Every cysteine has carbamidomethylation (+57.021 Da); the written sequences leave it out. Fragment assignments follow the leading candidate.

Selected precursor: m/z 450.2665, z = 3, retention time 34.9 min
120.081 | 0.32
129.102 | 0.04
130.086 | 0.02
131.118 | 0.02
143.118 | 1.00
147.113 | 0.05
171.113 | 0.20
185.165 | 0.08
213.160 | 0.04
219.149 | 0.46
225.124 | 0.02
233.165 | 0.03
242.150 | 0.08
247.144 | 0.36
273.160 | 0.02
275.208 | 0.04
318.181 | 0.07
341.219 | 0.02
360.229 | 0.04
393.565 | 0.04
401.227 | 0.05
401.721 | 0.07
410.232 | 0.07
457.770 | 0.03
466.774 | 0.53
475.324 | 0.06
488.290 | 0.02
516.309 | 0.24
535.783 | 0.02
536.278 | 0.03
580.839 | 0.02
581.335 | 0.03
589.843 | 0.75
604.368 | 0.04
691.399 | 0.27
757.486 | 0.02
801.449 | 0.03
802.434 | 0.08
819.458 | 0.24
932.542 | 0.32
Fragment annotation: y1 +K (147.113), y2 +K (275.208), y4 +SL (475.324), y5 +E (604.368), y6 +S (691.399), y7 +Q (819.458), y7++ (410.232), y8 +I (932.542), y8++ (466.774), y9++ +V (516.309), y10++ +F (589.843), y10+++ (393.565), b2 +GI (171.113), b3 +F (318.181), y1-H2O (129.102), y1-NH3 (130.086), y7-H2O (801.449), y7-NH3 (802.434), y7-H2O++ (401.227), y7-NH3++ (401.721), y8-H2O++ (457.770), y10-H2O++ (580.839), y10-NH3++ (581.335), a2 (143.118), VI-CO internal (185.165), VI internal (213.160), FV-CO internal (219.149), IQ internal (242.150), FV internal (247.144), VIQ internal (341.219), IFV internal (360.229), FVIQ internal (488.290), imm F (120.081)
Best hit: GIFVIQSESLKK, 99%
Elemental formula: C62H105N15O18; Intensity explained: 97%

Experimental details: Fragmentation by HCD. The peptides are synthetic standards.